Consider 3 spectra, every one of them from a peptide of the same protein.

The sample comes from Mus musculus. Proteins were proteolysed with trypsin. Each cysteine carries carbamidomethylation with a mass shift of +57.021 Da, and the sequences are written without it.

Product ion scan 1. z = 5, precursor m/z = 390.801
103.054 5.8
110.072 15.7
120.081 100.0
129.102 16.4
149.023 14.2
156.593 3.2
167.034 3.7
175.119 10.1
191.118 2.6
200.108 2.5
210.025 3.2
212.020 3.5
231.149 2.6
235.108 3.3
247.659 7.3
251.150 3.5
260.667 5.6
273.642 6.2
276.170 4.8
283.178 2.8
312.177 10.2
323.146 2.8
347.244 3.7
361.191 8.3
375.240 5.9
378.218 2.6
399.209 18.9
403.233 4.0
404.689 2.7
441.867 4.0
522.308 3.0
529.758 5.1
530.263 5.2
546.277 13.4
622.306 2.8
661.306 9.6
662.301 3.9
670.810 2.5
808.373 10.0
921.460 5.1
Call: FKVFANGQHLFDFSHR - confident
Assigned peaks: 120.081 is immonium F, 399.209 is y3, 110.072 is immonium H, 546.277 is y4, 312.177 is y2, 175.119 is y1, 808.373 is y6, 661.306 is y5, 273.642 is y4++, 375.240 is b3, 530.263 is y8++ isotope, 921.460 is y7, 529.758 is y8++, 276.170 is b2, 347.244 is a3, 251.150 is internal HL, 235.108 is internal FS, 156.593 is y2++, 522.308 is b4, 323.146 is internal GQH, 622.306 is y10++, 404.689 is y6++, 200.108 is y3++, 670.810 is y11-NH3++

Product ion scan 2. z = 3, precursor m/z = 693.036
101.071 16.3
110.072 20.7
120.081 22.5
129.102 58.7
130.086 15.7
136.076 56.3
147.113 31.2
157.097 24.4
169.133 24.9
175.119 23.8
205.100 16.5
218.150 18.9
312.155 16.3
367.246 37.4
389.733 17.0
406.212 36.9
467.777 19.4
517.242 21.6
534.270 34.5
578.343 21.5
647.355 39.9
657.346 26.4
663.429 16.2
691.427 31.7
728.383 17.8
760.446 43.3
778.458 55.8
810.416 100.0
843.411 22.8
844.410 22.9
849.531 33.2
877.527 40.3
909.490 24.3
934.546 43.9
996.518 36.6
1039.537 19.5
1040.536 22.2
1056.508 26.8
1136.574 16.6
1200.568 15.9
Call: RPIPGGLSVGM(+15.99)SVYIQGMAK - confident
Assigned peaks: 810.416 is y7, 129.102 is y1-H2O, 136.076 is immonium Y, 778.458 is b8, 934.546 is b10, 760.446 is b8-H2O, 877.527 is b9, 647.355 is y6, 367.246 is b3, 406.212 is y4, 996.518 is y9, 534.270 is y5, 849.531 is a9, 691.427 is b7, 147.113 is y1, 157.097 is internal VG, 909.490 is y8, 175.119 is b3-H2O++, 517.242 is y5-NH3, 578.343 is b6, 467.777 is b10++, 218.150 is y2, 389.733 is b8++, 1136.574 is y11-CH4SO, 101.071 is immonium Q, 663.429 is a7, 1200.568 is y11, 130.086 is y1-NH3

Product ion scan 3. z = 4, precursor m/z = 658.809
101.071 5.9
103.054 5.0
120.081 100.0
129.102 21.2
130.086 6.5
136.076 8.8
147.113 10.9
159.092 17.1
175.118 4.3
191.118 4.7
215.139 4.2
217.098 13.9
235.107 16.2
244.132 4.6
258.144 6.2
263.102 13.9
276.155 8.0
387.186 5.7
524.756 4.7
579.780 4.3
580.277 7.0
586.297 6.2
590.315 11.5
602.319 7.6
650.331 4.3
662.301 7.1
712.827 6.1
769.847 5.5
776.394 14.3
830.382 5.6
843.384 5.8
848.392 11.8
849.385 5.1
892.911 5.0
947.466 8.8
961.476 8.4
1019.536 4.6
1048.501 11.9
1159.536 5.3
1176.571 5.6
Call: FDGWDKVVFNTM(+15.99)QSGQWGKEEK - confident
Assigned peaks: 120.081 is immonium F, 129.102 is y1-H2O, 159.092 is immonium W, 235.107 is a2, 776.394 is y6, 263.102 is b2, 1048.501 is y9, 848.392 is b7, 590.315 is y5, 147.113 is y1, 947.466 is b8, 961.476 is y8, 276.155 is y2, 662.301 is y11++, 580.277 is y10-NH3++, 130.086 is y1-NH3, 258.144 is y2-H2O, 712.827 is y12++, 101.071 is immonium Q, 843.384 is y14++, 387.186 is y3-H2O, 830.382 is b7-H2O, 1176.571 is y10, 769.847 is y13++, 1159.536 is y10-NH3, 892.911 is y15++, 524.756 is y9++, 579.780 is y10-H2O++

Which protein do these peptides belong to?
Galectin-4 (Lgals4, Q8K419).

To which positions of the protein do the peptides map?
RPIPGGLSVGMSVYIQGMAK (21-40), FDGWDKVVFNTMQSGQWGKEEK (68-89), FKVFANGQHLFDFSHR (288-303).

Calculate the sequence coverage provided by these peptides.
58 of 326 residues covered (18%).